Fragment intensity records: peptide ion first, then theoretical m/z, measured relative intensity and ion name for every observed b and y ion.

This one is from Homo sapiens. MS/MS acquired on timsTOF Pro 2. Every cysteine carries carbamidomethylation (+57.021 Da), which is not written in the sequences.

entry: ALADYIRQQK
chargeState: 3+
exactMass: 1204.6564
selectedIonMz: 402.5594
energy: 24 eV
peakList:
  418.243: 44  # y6^2
  511.275: 100  # y8^2
  559.331: 35  # y4
  567.817: 37  # y9^2
  672.415: 27  # y5
  835.478: 44  # y6
  950.505: 34  # y7
  1021.543: 20  # y8

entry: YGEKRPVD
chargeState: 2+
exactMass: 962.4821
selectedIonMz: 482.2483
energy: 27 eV
peakList:
  221.092: 95  # b2
  614.362: 65  # y5
  634.331: 74  # b5
  743.405: 43  # y6
  800.426: 100  # y7
  830.452: 19  # b7

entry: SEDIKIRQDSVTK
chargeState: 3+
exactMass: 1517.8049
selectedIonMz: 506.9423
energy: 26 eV
peakList:
  248.160: 22  # y2
  332.109: 14  # b3
  421.740: 23  # b7^2
  445.193: 7  # b4
  473.769: 27  # y8^2
  537.817: 35  # y9^2
  543.283: 36  # b9^2
  586.799: 22  # b10^2
  636.333: 29  # b11^2
  651.872: 100  # y11^2
  686.857: 8  # b12^2
  716.394: 23  # y12^2
  842.473: 23  # b7

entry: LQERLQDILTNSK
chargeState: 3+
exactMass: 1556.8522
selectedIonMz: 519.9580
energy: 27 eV
peakList:
  225.121: 28  # y4^2
  234.145: 24  # y2
  242.150: 25  # b2
  348.188: 21  # y3
  371.193: 22  # b3
  442.235: 23  # b7^2
  449.235: 26  # y4
  527.294: 23  # b4
  562.320: 25  # y5
  594.341: 43  # y10^2
  640.378: 28  # b5
  658.862: 100  # y11^2
  675.404: 18  # y6
  706.381: 30  # b12^2
  722.891: 96  # y12^2
  768.436: 19  # b6
  790.430: 20  # y7
  883.463: 37  # b7
  996.547: 22  # b8
  1031.573: 10  # y9
  1210.679: 3  # b10